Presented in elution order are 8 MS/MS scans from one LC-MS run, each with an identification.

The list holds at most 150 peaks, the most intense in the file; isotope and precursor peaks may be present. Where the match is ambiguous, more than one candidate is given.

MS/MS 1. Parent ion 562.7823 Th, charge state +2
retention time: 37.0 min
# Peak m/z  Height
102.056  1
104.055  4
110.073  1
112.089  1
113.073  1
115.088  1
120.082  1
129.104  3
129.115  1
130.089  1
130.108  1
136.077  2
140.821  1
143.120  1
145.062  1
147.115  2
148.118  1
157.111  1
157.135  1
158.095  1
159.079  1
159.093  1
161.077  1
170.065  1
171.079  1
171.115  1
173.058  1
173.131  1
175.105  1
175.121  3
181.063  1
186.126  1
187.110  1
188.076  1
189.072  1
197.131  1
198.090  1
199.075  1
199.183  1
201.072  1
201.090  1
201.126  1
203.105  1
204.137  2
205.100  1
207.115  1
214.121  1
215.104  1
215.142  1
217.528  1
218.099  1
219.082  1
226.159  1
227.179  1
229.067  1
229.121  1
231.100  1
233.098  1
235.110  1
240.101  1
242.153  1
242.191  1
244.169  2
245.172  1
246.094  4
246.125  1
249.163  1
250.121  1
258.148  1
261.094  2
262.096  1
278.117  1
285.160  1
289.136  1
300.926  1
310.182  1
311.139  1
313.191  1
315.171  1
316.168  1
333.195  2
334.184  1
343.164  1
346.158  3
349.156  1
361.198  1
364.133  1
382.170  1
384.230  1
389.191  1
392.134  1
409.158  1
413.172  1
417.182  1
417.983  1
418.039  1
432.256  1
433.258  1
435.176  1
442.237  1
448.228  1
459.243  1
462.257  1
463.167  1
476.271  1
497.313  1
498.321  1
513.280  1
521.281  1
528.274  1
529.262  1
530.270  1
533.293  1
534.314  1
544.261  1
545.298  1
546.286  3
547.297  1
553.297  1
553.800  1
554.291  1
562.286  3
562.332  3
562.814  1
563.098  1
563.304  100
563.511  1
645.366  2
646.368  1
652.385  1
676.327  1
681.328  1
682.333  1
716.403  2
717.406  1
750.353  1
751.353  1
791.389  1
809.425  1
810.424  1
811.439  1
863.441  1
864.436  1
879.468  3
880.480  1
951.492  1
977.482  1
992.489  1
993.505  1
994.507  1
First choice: MNYAVNVEGK (prob. 99%)
Elemental formula: C48H77N13O16S | Backbone bonds with an ion: 7 of 9 | Order not fixed by the main ion series: V5-N6, V7-E8
Assigned peaks: 102.056 (imm E) | 104.055 (imm M) | 129.104 (y1-H2O) | 130.089 (y1-NH3) | 130.108 (y1-H2O M+1) | 136.077 (imm Y) | 147.115 (y1) | 148.118 (y1 M+1) | 186.126 (y2-H2O) | 187.110 (y2-NH3) | 204.137 (y2) | 218.099 (a2) | 229.067 (b2-NH3) | 246.094 (b2) | 285.160 (int AVN) | 313.191 (int VNV) | 315.171 (y3-H2O) | 343.164 (int NVE) | 349.156 (int NYA) | 384.230 (int AVNV) | 392.134 (b3-NH3) | 409.158 (b3) | 432.256 (y4) | 442.237 (int VNVE) | 448.228 (int NYAV) | 463.167 (b4-NH3) | 645.366 (y6) | 646.368 (y6 M+1) | 716.403 (y7) | 717.406 (y7 M+1) | 879.468 (y8) | 993.505 (y9) | 994.507 (y9 M+1)

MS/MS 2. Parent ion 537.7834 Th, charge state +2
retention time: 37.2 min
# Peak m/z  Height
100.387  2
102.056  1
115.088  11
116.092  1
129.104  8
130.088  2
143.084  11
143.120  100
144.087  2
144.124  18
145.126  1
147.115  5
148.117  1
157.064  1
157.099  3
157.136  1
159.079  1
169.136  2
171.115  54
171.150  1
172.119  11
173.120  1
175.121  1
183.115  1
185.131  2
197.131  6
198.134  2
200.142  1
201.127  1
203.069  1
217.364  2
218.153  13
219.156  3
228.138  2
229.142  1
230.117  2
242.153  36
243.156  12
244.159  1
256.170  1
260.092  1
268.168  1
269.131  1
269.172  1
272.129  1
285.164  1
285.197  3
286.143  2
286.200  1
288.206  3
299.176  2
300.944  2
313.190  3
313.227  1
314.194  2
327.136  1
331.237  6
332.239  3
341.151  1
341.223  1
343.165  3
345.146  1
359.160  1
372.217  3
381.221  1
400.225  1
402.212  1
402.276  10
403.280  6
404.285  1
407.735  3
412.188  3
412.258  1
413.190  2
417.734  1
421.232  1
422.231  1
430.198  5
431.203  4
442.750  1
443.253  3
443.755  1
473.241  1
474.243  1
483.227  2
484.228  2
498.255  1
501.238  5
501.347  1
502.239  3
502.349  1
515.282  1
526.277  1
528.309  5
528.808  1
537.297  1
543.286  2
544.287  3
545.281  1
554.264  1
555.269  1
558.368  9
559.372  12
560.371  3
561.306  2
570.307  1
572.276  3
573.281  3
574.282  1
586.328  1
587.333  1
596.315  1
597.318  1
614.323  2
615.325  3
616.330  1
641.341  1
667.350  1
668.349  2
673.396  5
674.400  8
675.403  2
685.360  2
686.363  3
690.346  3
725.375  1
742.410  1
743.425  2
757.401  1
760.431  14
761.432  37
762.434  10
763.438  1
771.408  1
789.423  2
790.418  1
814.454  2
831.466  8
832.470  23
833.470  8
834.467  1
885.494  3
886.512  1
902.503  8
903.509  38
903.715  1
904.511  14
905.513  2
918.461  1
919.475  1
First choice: GVEVEASDLR (prob. 90%)
Elemental formula: C44H75N13O18 | Backbone bonds with an ion: 6 of 9 | Order not fixed by the main ion series: G1-V2, A6-D8
Assigned peaks: 102.056 (imm E) | 129.104 (a2) | 157.099 (b2) | 175.121 (y1) | 286.143 (b3) | 288.206 (y2) | 473.241 (y4-NH3) | 474.243 (y4-NH3 M+1) | 561.306 (y5) | 690.346 (y6) | 771.408 (y7-H2O) | 789.423 (y7) | 918.461 (y8)
Looks chimeric with: GIAASDGVAIAK, 2+, precursor 536.81. Ions: 147.115 (y1) | 171.115 (b2) | 218.153 (y2) | 242.153 (b3) | 313.190 (b4) | 331.237 (y3) | 400.225 (b5) | 402.276 (y4) | 501.347 (y5) | 558.368 (y6) | 572.276 (b7) | 673.396 (y7) | 760.431 (y8) | 831.466 (y9) | 902.503 (y10)

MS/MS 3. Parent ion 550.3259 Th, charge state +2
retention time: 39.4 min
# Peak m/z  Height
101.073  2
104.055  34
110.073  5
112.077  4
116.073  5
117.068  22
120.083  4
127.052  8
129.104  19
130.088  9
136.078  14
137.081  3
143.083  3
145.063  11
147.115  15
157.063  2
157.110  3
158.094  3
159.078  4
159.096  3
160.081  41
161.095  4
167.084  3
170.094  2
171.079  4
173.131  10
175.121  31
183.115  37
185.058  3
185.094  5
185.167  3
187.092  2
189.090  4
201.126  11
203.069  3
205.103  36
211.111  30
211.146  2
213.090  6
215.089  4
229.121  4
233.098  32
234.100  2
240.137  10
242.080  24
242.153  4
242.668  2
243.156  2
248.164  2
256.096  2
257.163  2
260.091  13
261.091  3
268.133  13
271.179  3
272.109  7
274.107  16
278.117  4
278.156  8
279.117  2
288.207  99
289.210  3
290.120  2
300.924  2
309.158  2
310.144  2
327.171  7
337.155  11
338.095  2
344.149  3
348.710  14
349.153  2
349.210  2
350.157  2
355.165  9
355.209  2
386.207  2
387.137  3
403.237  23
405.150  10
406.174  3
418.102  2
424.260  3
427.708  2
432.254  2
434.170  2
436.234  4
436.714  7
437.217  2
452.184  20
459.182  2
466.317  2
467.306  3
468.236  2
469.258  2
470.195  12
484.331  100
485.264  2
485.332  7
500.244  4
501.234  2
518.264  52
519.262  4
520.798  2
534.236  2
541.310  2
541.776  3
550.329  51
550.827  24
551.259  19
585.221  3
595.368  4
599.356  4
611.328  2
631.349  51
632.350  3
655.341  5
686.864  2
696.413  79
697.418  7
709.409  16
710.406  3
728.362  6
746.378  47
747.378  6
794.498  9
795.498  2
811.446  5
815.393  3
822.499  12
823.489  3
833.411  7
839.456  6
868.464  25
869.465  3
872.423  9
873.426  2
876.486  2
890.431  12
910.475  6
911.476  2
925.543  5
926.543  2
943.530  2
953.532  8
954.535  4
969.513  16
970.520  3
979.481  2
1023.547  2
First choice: RPIVENLMK (prob. 90%)
Elemental formula: C48H86N14O13S | Backbone bonds with an ion: 6 of 8 | Order not fixed by the main ion series: P2-V4
Assigned peaks: 104.055 (imm M) | 129.104 (y1-H2O) | 130.088 (y1-NH3) | 147.115 (y1) | 278.156 (y2) | 309.158 (y5-NH3++) | 355.209 (b6++) | 403.237 (b7-NH3++) | 466.317 (b4) | 541.310 (prec-H2O++) | 550.329 (prec++) | 550.827 (prec++ M+1) | 595.368 (b5) | 709.409 (b6) | 710.406 (b6 M+1) | 794.498 (a7) | 795.498 (a7 M+1) | 822.499 (b7) | 925.543 (y8-H2O) | 926.543 (y8-H2O M+1) | 943.530 (y8) | 953.532 (b8) | 954.535 (b8 M+1)
Looks chimeric with: MTGDPDPLVR, 2+, precursor 550.78. Ions: 175.121 (y1) | 233.098 (b2) | 290.120 (b3) | 405.150 (b4) | 484.331 (y4) | 599.356 (y5) | 696.413 (y6) | 811.446 (y7) | 868.464 (y8) | 969.513 (y9)

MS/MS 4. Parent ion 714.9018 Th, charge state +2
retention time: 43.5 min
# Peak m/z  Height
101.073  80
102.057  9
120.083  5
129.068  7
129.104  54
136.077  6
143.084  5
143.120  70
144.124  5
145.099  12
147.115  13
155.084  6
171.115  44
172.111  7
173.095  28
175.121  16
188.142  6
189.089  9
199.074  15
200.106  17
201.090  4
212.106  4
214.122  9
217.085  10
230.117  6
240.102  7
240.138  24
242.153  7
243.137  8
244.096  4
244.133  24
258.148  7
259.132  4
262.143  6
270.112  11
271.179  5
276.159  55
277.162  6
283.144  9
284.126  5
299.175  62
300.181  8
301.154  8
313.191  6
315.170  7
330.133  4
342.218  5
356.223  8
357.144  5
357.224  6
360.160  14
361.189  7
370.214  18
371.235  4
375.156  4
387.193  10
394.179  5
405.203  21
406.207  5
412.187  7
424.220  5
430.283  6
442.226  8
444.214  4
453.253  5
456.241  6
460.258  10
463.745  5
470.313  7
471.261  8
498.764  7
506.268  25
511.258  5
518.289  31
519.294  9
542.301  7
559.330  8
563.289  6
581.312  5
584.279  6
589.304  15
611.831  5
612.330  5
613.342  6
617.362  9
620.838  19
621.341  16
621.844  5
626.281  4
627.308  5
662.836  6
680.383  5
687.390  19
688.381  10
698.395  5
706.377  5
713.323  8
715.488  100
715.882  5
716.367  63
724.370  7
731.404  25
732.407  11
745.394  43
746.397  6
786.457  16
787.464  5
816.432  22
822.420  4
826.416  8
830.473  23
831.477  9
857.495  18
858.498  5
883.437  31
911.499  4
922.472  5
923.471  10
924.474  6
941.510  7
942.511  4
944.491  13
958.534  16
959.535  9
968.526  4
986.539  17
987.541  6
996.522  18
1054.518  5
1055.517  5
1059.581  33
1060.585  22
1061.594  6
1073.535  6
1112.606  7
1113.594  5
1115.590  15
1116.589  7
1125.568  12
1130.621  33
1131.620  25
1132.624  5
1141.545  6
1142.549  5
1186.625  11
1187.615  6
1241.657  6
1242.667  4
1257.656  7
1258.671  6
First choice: GLQATQVNVLEKE (prob. 99%)
Elemental formula: C61H105N17O22 | Backbone bonds with an ion: 10 of 12 | Order not fixed by the main ion series: G1-L2, K12-E13
Assigned peaks: 101.073 (imm Q) | 102.057 (imm E) | 143.120 (a2) | 144.124 (a2 M+1) | 171.115 (b2) | 258.148 (y2-H2O) | 259.132 (y2-NH3) | 271.179 (a3) | 276.159 (y2) | 277.162 (y2 M+1) | 283.144 (int QAT-H2O) | 299.175 (b3) | 300.181 (b3 M+1) | 301.154 (int QAT) | 313.191 (int LQA) | 342.218 (a4) | 370.214 (b4) | 371.235 (int LEK) | 387.193 (y3-H2O) | 405.203 (y3) | 406.207 (y3 M+1) | 453.253 (b5-H2O) | 471.261 (b5) | 518.289 (y4) | 519.294 (y4 M+1) | 581.312 (b6-H2O) | 617.362 (y5) | 620.838 (y11-H2O++) | 621.341 (y11-H2O++ M+1) | 621.844 (y11-H2O++ M+2) | 680.383 (b7-H2O) | 698.395 (b7) | 731.404 (y6) | 732.407 (y6 M+1) | 830.473 (y7) | 831.477 (y7 M+1) | 911.499 (b9) | 941.510 (y8-NH3) | 942.511 (y8-NH3 M+1) | 958.534 (y8) | 959.535 (y8 M+1) | 1059.581 (y9) | 1060.585 (y9 M+1) | 1061.594 (y9 M+2) | 1112.606 (y10-H2O) | 1113.594 (y10-NH3) | 1130.621 (y10) | 1131.620 (y10 M+1) | 1132.624 (y10 M+2) | 1241.657 (y11-NH3) | 1242.667 (y11-NH3 M+1)
Looks chimeric with: TAAAEEAVQEAAIR, 2+, precursor 715.38. Ions: 173.095 (b2) | 175.121 (y1) | 244.133 (b3) | 315.170 (b4) | 430.283 (y4) | 444.214 (b5) | 559.330 (y5) | 687.390 (y6) | 786.457 (y7) | 857.495 (y8) | 986.539 (y9) | 1115.590 (y10) | 1142.549 (b12) | 1186.625 (y11) | 1257.656 (y12)

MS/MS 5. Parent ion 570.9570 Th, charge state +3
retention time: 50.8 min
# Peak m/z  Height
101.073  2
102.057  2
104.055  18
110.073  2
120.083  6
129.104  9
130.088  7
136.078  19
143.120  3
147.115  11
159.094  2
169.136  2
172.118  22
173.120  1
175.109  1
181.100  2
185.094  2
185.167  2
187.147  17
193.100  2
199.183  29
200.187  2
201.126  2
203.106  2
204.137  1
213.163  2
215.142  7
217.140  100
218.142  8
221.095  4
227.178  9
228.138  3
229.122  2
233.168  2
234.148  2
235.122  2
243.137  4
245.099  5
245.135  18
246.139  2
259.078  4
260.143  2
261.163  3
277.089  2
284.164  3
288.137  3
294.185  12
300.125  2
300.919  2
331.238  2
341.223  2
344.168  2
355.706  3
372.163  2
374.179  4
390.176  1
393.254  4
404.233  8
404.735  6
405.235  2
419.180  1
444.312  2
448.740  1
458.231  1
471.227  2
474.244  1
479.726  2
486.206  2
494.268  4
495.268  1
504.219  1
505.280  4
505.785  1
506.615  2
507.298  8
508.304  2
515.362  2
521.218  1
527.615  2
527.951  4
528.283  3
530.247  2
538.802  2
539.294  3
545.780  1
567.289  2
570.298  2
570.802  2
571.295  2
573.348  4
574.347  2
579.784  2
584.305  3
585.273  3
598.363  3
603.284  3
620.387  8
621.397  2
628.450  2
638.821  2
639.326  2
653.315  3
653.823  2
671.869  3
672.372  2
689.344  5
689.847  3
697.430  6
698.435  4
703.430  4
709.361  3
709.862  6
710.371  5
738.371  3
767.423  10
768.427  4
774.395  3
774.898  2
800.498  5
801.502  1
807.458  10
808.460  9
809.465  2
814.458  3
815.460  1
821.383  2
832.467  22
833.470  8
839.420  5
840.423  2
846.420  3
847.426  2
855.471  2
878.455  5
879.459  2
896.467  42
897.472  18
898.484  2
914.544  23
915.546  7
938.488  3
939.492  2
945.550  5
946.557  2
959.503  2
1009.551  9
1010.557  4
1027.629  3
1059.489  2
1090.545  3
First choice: YGITWMLHSQPYSK (prob. 90%)
Elemental formula: C80H115N19O21S | Backbone bonds with an ion: 11 of 13 | Order not fixed by the main ion series: S9-Q10, P11-Y12
Assigned peaks: 101.073 (imm Q) | 104.055 (imm M) | 110.073 (imm H) | 129.104 (y1-H2O) | 130.088 (y1-NH3) | 136.078 (imm Y) | 147.115 (y1) | 159.094 (imm W) | 193.100 (a2) | 221.095 (b2) | 234.148 (y2) | 494.268 (y4) | 495.268 (y4 M+1) | 545.780 (y9++) | 638.821 (y10++) | 639.326 (y10++ M+1) | 689.344 (y11++) | 689.847 (y11++ M+1) | 709.361 (y6) | 774.395 (y13++) | 774.898 (y13++ M+1) | 846.420 (y7) | 847.426 (y7 M+1) | 959.503 (y8) | 1090.545 (y9)
Looks chimeric with: MIEM[Oxidation]LNVFK, 2+, precursor 570.80. Ions: 245.135 (b2) | 294.185 (y2) | 374.179 (b3) | 393.254 (y3) | 507.298 (y4) | 521.218 (b4) | 620.387 (y5) | 767.423 (y6) | 896.467 (y7) | 1009.551 (y8)

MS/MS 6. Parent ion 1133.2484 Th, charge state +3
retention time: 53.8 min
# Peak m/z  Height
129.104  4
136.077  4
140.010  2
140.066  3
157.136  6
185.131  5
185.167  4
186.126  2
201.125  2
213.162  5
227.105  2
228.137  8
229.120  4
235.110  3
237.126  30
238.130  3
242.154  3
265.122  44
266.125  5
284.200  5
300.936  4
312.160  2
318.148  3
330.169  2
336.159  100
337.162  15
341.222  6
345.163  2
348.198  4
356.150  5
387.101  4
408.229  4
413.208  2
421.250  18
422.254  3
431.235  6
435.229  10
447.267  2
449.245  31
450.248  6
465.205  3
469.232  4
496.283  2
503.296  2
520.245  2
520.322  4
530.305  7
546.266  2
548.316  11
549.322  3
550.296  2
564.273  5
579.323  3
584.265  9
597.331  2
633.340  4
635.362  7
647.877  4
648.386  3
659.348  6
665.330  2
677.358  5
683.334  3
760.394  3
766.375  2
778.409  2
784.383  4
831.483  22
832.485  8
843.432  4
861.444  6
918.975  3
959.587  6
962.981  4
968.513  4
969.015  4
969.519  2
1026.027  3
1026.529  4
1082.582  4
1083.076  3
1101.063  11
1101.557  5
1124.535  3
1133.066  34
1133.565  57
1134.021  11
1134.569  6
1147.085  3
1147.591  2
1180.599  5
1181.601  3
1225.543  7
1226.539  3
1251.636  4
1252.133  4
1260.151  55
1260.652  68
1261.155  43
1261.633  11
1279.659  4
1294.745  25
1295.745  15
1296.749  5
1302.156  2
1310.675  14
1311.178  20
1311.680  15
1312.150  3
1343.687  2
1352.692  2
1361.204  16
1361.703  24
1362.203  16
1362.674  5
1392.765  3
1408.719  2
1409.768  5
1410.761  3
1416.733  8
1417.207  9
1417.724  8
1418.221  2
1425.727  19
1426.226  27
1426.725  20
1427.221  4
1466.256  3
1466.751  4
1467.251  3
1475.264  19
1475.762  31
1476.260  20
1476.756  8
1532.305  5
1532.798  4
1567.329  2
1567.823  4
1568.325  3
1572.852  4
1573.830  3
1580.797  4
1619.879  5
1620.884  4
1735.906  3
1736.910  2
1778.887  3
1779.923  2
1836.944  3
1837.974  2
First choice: TYAIVETTPEEIDVTYYDPTHKPVGGLNFK (prob. 99%)
Elemental formula: C156H233N35O50 | Backbone bonds with an ion: 20 of 29 | Order not fixed by the main ion series: T1-Y2, P9-E10, P19-H21, P23-V24, G25-L27, N28-K30
Assigned peaks: 129.104 (y1-H2O) | 136.077 (imm Y) | 157.136 (int AI-CO) | 185.131 (int AI) | 185.167 (int IV-CO) | 201.125 (int VT) | 213.162 (int IV) | 227.105 (int PE) | 228.137 (int LN) | 229.120 (int VE) | 235.110 (int YA) | 237.126 (a2) | 238.130 (a2 M+1) | 265.122 (b2) | 266.125 (b2 M+1) | 284.200 (int AIV) | 312.160 (int VET-H2O) | 318.148 (b3-H2O) | 330.169 (int VET) | 336.159 (b3) | 337.162 (b3 M+1) | 348.198 (int YAI) | 356.150 (int PEE) | 408.229 (y3) | 421.250 (a4) | 422.254 (a4 M+1) | 431.235 (b4-H2O) | 447.267 (int YAIV) | 449.245 (b4) | 450.248 (b4 M+1) | 469.232 (int PEEI) | 520.322 (a5) | 530.305 (b5-H2O) | 548.316 (b5) | 549.322 (b5 M+1) | 584.265 (int PEEID) | 635.362 (y6) | 647.877 (y12++) | 659.348 (b6-H2O) | 677.358 (b6) | 683.334 (int PEEIDV) | 760.394 (b7-H2O) | 778.409 (b7) | 831.483 (y8) | 832.485 (y8 M+1) | 861.444 (b8-H2O) | 918.975 (y16++) | 959.587 (y9) | 968.513 (y17++) | 969.015 (y17++ M+1) | 969.519 (y17++ M+2) | 1026.027 (y18++) | 1026.529 (y18++ M+1) | 1082.582 (y19++) | 1083.076 (y19++ M+1) | 1147.085 (y20++) | 1147.591 (y20++ M+1) | 1251.636 (y22-NH3++) | 1252.133 (y22-NH3++ M+1) | 1260.151 (y22++) | 1260.652 (y22++ M+1) | 1261.155 (y22++ M+2) | 1294.745 (y12) | 1295.745 (y12 M+1) | 1296.749 (y12 M+2) | 1302.156 (y23-NH3++) | 1310.675 (y23++) | 1311.178 (y23++ M+1) | 1311.680 (y23++ M+2) | 1352.692 (y24-NH3++) | 1361.204 (y24++) | 1361.703 (y24++ M+1) | 1362.203 (y24++ M+2) | 1409.768 (y13) | 1410.761 (y13 M+1) | 1417.207 (y25-NH3++) | 1425.727 (y25++) | 1426.226 (y25++ M+1) | 1426.725 (y25++ M+2) | 1427.221 (y25++ M+3) | 1466.256 (y26-H2O++) | 1466.751 (y26-H2O++ M+1) | 1467.251 (y26-H2O++ M+2) | 1475.264 (y26++) | 1475.762 (y26++ M+1) | 1476.260 (y26++ M+2) | 1476.756 (y26++ M+3) | 1567.329 (y28++) | 1567.823 (y28++ M+1) | 1568.325 (y28++ M+2) | 1572.852 (y14) | 1735.906 (y15) | 1736.910 (y15 M+1) | 1836.944 (y16)

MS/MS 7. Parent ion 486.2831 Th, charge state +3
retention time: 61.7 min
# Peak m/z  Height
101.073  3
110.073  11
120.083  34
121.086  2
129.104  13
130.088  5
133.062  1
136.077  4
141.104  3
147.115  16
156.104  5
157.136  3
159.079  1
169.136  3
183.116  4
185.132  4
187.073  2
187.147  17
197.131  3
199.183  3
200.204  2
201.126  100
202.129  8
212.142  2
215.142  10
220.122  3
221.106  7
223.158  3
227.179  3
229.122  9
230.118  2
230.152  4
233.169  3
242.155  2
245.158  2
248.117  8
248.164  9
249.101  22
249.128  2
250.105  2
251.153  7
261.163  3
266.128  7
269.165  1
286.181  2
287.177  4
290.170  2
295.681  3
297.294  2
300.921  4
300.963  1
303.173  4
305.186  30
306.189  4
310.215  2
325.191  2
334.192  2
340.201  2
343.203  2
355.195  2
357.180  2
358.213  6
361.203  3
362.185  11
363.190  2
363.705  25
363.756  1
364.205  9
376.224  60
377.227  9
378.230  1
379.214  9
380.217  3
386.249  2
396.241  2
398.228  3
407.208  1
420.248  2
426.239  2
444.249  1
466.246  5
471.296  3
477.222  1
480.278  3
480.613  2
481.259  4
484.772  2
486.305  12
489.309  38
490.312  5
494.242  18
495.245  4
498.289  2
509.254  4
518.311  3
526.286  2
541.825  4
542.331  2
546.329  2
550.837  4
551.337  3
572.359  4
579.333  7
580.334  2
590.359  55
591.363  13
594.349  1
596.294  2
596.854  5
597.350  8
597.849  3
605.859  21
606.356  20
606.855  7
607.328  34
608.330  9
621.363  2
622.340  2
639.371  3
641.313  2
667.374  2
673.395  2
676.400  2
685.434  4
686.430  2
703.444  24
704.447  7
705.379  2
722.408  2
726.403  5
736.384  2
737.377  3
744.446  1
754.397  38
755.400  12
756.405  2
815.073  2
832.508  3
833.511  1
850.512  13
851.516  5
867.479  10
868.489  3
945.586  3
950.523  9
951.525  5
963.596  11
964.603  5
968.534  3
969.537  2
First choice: DIQHLFLTLAGTK (prob. 99%)
Elemental formula: C67H109N17O19 | Backbone bonds with an ion: 11 of 12 | Order not fixed by the main ion series: D1-I2
Assigned peaks: 101.073 (imm Q) | 110.073 (imm H) | 120.083 (imm F) | 121.086 (imm F M+1) | 129.104 (y1-H2O) | 130.088 (y1-NH3) | 147.115 (y1) | 157.136 (int LA-CO) | 159.079 (int GT) | 185.132 (int LA) | 187.147 (int LT-CO) | 197.131 (int LT-H2O) | 201.126 (a2) | 202.129 (a2 M+1) | 215.142 (int LT) | 223.158 (int HL-CO) | 229.122 (b2) | 230.118 (int AGT) | 230.152 (y2-H2O) | 233.169 (int LF-CO) | 242.155 (int IQ) | 245.158 (y5++) | 248.164 (y2) | 251.153 (int HL) | 261.163 (int LF) | 266.128 (int QH) | 286.181 (int TLA) | 287.177 (y3-H2O) | 295.681 (y6++) | 305.186 (y3) | 306.189 (y3 M+1) | 343.203 (int TLAG) | 357.180 (b3) | 358.213 (y4-H2O) | 376.224 (y4) | 377.227 (y4 M+1) | 378.230 (y4 M+2) | 379.214 (int IQH) | 380.217 (int IQH M+1) | 466.246 (a4) | 471.296 (y5-H2O) | 480.278 (prec-H2O+++) | 480.613 (prec-H2O+++ M+1) | 489.309 (y5) | 490.312 (y5 M+1) | 494.242 (b4) | 495.245 (b4 M+1) | 526.286 (int QHLF) | 541.825 (y10-H2O++) | 542.331 (y10-H2O++ M+1) | 550.837 (y10++) | 551.337 (y10++ M+1) | 579.333 (a5) | 580.334 (a5 M+1) | 590.359 (y6) | 591.363 (y6 M+1) | 605.859 (y11-H2O++) | 606.356 (y11-H2O++ M+1) | 606.855 (y11-H2O++ M+2) | 607.328 (b5) | 608.330 (b5 M+1) | 685.434 (y7-H2O) | 703.444 (y7) | 704.447 (y7 M+1) | 726.403 (a6) | 736.384 (b6-H2O) | 737.377 (b6-NH3) | 754.397 (b6) | 755.400 (b6 M+1) | 756.405 (b6 M+2) | 832.508 (y8-H2O) | 833.511 (y8-H2O M+1) | 850.512 (y8) | 851.516 (y8 M+1) | 867.479 (b7) | 868.489 (b7 M+1) | 945.586 (y9-H2O) | 950.523 (b8-H2O) | 951.525 (b8-H2O M+1) | 963.596 (y9) | 964.603 (y9 M+1) | 968.534 (b8) | 969.537 (b8 M+1)

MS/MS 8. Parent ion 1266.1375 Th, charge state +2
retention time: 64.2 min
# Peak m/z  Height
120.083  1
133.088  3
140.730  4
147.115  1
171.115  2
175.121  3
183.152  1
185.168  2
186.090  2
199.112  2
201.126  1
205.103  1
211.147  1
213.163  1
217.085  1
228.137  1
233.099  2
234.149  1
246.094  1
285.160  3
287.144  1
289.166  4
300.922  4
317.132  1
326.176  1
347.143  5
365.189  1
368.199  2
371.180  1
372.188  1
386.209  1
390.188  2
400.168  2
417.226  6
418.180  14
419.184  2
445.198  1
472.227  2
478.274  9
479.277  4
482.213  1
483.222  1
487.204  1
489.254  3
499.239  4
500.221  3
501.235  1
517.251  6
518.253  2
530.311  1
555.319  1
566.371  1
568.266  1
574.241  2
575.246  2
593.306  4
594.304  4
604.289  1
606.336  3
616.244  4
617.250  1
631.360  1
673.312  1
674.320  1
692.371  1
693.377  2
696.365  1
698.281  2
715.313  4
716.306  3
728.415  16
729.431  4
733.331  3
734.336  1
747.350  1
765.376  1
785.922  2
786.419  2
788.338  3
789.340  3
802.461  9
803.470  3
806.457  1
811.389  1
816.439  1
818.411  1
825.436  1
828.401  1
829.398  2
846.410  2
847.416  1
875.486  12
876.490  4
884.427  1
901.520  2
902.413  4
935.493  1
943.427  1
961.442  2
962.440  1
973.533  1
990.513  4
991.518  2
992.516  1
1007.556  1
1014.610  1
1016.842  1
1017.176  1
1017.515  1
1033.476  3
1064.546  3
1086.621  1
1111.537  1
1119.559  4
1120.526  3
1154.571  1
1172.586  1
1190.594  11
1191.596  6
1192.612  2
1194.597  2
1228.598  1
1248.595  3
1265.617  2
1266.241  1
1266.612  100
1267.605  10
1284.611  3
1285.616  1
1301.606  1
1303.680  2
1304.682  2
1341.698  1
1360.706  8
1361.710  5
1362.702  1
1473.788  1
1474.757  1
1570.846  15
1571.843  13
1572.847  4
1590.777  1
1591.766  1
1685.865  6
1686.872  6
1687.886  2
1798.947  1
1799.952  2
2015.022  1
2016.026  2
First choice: TMNAVSEIDPLGIAEDFPTLQNR (prob. 90%)
Elemental formula: C109H175N29O38S | Backbone bonds with an ion: 21 of 22 | Order not fixed by the main ion series: T1-M2
Assigned peaks: 120.083 (imm F) | 171.115 (int AV) | 175.121 (y1) | 183.152 (int PL-CO) | 186.090 (int NA) | 199.112 (int PT) | 205.103 (a2) | 211.147 (int PL) | 217.085 (int SE) | 233.099 (b2) | 246.094 (int MN) | 285.160 (int NAV) | 289.166 (y2) | 317.132 (int MNA) | 326.176 (int IDP) | 347.143 (b3) | 390.188 (a4) | 400.168 (b4-H2O) | 417.226 (y3) | 418.180 (b4) | 419.184 (b4 M+1) | 445.198 (int SEID) | 489.254 (a5) | 499.239 (b5-H2O) | 500.221 (b5-NH3) | 517.251 (b5) | 518.253 (b5 M+1) | 530.311 (y4) | 604.289 (b6) | 631.360 (y5) | 715.313 (b7-H2O) | 716.306 (b7-NH3) | 728.415 (y6) | 733.331 (b7) | 734.336 (b7 M+1) | 785.922 (y14++) | 786.419 (y14++ M+1) | 828.401 (b8-H2O) | 846.410 (b8) | 847.416 (b8 M+1) | 875.486 (y7) | 876.490 (y7 M+1) | 943.427 (b9-H2O) | 961.442 (b9) | 962.440 (b9 M+1) | 990.513 (y8) | 991.518 (y8 M+1) | 992.516 (y8 M+2) | 1119.559 (y9) | 1172.586 (y10-H2O) | 1190.594 (y10) | 1191.596 (y10 M+1) | 1228.598 (b12) | 1303.680 (y11) | 1304.682 (y11 M+1) | 1341.698 (b13) | 1360.706 (y12) | 1361.710 (y12 M+1) | 1362.702 (y12 M+2) | 1473.788 (y13) | 1570.846 (y14) | 1571.843 (y14 M+1) | 1572.847 (y14 M+2) | 1685.865 (y15) | 1686.872 (y15 M+1) | 1687.886 (y15 M+2) | 1798.947 (y16) | 1799.952 (y16 M+1) | 2015.022 (y18) | 2016.026 (y18 M+1)

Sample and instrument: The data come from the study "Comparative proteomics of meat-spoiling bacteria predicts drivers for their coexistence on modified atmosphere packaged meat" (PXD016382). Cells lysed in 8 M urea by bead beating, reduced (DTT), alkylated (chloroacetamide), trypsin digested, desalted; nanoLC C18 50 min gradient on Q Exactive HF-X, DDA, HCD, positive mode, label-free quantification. The sample: material: bacterial cells; medium: meat simulation medium; time: exponential growth phase. Digested with trypsin. Instrument: Q Exactive HF-X, HCD.